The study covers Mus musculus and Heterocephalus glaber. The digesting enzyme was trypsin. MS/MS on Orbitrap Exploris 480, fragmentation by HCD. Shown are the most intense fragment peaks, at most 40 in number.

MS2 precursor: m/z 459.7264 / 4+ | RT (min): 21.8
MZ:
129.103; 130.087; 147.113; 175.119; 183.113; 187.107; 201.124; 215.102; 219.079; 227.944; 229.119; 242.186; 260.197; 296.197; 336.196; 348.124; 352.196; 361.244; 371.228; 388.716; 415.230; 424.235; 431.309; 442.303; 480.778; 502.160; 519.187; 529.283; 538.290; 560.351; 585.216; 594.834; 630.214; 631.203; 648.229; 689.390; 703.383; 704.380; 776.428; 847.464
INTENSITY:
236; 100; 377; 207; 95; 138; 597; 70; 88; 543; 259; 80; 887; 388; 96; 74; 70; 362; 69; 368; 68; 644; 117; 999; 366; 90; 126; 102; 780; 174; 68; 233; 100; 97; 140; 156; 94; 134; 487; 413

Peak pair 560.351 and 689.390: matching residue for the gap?
A difference of 129.039 is observed; it matches glutamate (E), residue mass 129.043.

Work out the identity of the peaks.
538.290 -> y9²⁺; 424.235 -> y7²⁺; 201.124 -> internal-ID-CO; 776.428 -> y6; 847.464 -> y7; 388.716 -> y6²⁺; 480.778 -> y8²⁺; 229.119 -> internal-ID; 594.834 -> y10²⁺; 175.119 -> y1; 560.351 -> y4; 689.390 -> y5; 648.229 -> b6; 519.187 -> b5; 431.309 -> y3; 529.283 -> y9-H2O²⁺; 630.214 -> b6-H2O; 631.203 -> b6-NH3; 336.196 -> y5-H2O²⁺; 502.160 -> b5-NH3; 219.079 -> b2; 348.124 -> b3; 415.230 -> y7-H2O²⁺

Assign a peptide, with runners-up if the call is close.
AM(+15.99)ENGEIDLASEEKKR (0.99)